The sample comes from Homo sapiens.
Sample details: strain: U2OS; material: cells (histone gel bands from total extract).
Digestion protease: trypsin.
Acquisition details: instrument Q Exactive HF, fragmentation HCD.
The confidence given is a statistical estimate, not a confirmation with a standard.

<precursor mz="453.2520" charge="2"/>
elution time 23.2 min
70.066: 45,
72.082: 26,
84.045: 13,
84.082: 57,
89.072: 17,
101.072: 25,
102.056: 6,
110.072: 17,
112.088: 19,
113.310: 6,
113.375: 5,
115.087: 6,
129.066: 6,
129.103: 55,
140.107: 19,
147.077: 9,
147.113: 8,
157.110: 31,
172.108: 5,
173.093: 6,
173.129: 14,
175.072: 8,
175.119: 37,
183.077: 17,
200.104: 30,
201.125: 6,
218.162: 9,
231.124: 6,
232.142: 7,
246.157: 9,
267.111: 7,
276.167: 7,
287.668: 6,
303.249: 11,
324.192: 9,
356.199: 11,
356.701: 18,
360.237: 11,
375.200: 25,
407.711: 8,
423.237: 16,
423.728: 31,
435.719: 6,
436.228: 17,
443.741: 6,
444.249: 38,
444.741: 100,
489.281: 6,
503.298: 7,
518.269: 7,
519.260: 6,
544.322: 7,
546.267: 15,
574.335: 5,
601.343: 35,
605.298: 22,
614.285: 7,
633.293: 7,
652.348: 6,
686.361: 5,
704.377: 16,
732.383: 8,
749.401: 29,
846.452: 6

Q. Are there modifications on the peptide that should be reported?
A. No, none to report.

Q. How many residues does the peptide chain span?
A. It contains 7 residues.

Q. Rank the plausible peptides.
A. RPYEKGR [99%]

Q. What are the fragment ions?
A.
mz,ion
175.119,y1
232.142,y2
360.237,y3
489.281,y4
652.348,y5
749.401,y6
375.200,y6++
546.267,b4
157.110,y1-H2O
444.249,precursor-H2O++
444.741,precursor-NH3++
70.066,P immonium
84.045,E-H2O immonium
84.082,K-NH3 immonium
102.056,E immonium
112.088,R-NH3 immonium

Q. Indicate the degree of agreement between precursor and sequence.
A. We calculate m/z 453.2512, so the error is +1.7 ppm.